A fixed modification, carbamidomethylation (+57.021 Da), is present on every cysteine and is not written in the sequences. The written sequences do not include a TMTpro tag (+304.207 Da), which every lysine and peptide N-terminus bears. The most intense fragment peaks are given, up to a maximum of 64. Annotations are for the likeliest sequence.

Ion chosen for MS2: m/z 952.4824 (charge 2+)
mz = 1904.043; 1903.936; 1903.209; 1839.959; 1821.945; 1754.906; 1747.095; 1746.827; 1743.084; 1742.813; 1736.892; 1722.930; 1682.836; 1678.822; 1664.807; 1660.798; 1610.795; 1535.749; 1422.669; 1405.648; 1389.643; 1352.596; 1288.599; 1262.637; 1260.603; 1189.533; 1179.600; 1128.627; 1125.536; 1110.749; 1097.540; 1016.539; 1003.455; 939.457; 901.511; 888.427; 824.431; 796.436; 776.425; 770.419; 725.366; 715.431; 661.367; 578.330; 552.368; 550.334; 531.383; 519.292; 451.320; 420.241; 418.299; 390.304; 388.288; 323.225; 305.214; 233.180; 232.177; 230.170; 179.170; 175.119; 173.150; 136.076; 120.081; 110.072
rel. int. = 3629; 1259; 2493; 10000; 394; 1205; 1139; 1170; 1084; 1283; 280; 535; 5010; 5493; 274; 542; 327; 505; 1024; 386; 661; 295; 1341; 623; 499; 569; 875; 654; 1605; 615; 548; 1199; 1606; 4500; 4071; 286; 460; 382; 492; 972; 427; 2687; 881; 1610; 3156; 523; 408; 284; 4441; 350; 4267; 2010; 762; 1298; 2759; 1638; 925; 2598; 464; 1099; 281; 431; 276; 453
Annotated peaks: b5-CH4SO (939.457); y1 (451.320); b1 (418.299); y4 (901.511); y2 (552.368); intact tag (305.214); y3 (715.431); a1 (390.304); b2 (578.330); b5 (1003.455); b6-CH4SO (1125.536); b7-CH4SO (1288.599); y5 (1016.539); y8-CH4SO (1422.669); b3-CH4SO (661.367); y6 (1179.600); b8-CH4SO (1389.643); y7-CH4SO (1262.637); b6 (1189.533); a2 (550.334); b4-CH4SO (824.431); Imm-Y (136.076); b3 (725.366); b7 (1352.596); b4 (888.427)
Plausible peptides:
  LCM(+15.99)YDWYTK, high, 99%
PTMs: oxidation on M3 | Formula: C75[13C]14H132N14[15N]4O23S2 | Theoretical neutral mass: 1902.9505 Da | Error: -0.1 ppm | Matched intensity: 45% | Source protein: Acylamino-acid-releasing enzyme (APEH, A0A9F2NGE1) | Protein positions: 327-335 | Organism: Python bivittatus | Neutral mass: 1902.950 Da

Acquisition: Sample source (organism): Python bivittatus. Digestion enzyme: trypsin. Which instrument? Q Exactive HF-X. Processing: isotope clusters collapsed and converted to charge 1; other peaks left as measured.